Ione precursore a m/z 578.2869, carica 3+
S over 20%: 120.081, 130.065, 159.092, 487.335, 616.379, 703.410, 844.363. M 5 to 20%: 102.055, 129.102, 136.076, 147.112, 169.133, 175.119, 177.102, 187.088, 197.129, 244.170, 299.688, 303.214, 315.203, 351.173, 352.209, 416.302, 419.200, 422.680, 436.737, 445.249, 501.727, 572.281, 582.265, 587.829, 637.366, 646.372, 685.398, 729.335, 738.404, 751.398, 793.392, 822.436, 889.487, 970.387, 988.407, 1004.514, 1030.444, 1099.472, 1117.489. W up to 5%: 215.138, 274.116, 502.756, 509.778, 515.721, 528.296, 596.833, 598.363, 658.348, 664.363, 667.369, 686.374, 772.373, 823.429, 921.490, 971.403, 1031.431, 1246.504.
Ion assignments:
* 175.12 = y1 +R
* 303.21 = y2 +K
* 416.30 = y3 +L
* 487.34 = y4 +A
* 244.17 = y4²⁺
* 616.38 = y5 +E
* 703.41 = y6 +S
* 352.21 = y6²⁺
* 889.49 = y7 +W
* 445.25 = y7²⁺
* 1004.51 = y8 +D
* 502.76 = y8²⁺
* 793.39 = y12²⁺
* 419.20 = b3 +FRD
* 582.27 = b4 +Y
* 729.34 = b5 +F
* 844.36 = b6 +D
* 422.68 = b6²⁺
* 1030.44 = b7 +W
* 515.72 = b7²⁺
* 1246.50 = b9 +SE
* 598.36 = y5-H2O
* 299.69 = y5-H2O²⁺
* 685.40 = y6-H2O
* 686.37 = y6-NH3
* 436.74 = y7-NH3²⁺
* 1099.47 = b8-H2O
* 572.28 = parent-H2O³⁺
* 102.06 = Imm-E
* 120.08 = Imm-F
* 136.08 = Imm-Y
* 159.09 = Imm-W
Best match: FRDYFDWSEALKR
Conf.: very strong
Mods: none
Theoretical neutral mass: 1731.8369 Da
Mass error: +1.1 ppm
Share of listed intensity explained: 72%
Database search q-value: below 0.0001
Protein match: Tex-like protein (Celly_1727, F0RBC9)
Protein's organism: Cellulophaga lytica
Observed mass: 1731.839 Da
Stretches of unproven order: R2-D3

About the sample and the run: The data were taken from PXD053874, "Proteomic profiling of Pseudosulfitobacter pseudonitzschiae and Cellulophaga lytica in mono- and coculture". The study covers Cellulophaga lytica and Pseudosulfitobacter pseudonitzschiae. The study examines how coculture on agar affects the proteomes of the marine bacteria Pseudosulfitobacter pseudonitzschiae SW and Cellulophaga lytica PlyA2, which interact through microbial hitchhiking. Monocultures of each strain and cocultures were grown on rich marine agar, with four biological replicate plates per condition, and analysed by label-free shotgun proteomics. Proteins were cut into peptides with trypsin. Data were collected with HCD fragmentation on Orbitrap Exploris 480.